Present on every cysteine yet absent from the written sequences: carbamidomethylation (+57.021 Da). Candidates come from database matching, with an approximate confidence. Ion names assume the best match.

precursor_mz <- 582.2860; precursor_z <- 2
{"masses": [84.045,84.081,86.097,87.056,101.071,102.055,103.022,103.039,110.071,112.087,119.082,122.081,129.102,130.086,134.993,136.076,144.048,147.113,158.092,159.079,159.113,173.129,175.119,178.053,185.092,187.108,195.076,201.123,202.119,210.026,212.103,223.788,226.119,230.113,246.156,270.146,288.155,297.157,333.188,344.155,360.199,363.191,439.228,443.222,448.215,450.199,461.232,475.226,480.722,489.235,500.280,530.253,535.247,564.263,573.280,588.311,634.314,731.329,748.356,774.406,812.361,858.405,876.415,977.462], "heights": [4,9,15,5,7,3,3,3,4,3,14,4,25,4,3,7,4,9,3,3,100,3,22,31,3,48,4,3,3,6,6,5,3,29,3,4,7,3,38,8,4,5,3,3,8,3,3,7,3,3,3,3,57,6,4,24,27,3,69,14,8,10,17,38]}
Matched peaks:
- 175.119: y1 +R
- 333.188: y3 +GT
- 448.215: y4 +D
- 535.247: y5 +S
- 634.314: y6 +V
- 748.356: y7 +N
- 876.415: y8 +Q
- 977.462: y9 +T
- 489.235: y9^2
- 187.108: b2 +SV
- 288.155: b3 +T
- 530.253: b5 +QN
- 158.092: y1-17
- 731.329: y7-17
- 858.405: y8-18
- 480.722: y9-17^2
- 270.146: b3-18
- 159.113: a2
- 573.280: precursor-18^2
- 173.129: internal-VT-28
- 201.123: internal-VT
- 202.119: internal-TQ-28
- 212.103: internal-TQ-18
- 230.113: internal-TQ
- 344.155: internal-TQN
- 443.222: internal-VTQN
- 84.045: immonium Q-17
- 87.056: immonium N
- 101.071: immonium Q
- 112.087: immonium R-17
Call: SVTQNVSDGTR - 0.99
Formula: C45H78N16O20 | Calculated monoisotopic mass: 1162.5578 Da | Precursor error: -0.3 ppm | Explained intensity: 68% | Bonds covered: 8 of 10 | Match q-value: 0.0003 | Organism: Saccharomyces cerevisiae | Order not fixed by the main ion series: S1-V2, G9-T10

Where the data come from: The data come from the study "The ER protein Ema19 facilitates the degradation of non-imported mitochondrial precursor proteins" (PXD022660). Species in the dataset: Chlamydomonas reinhardtii and Saccharomyces cerevisiae. Recorded for this sample: material: cell lysate; medium: full medium with 2% glucose; extract: GFP-Trap co-immunoprecipitation, on-bead tryptic digest. The protein sample was treated with trypsin for digestion. The mass spectrometer used for acquisition was Q Exactive HF. Fragments with a clear isotope pattern were recalculated as singly charged ions.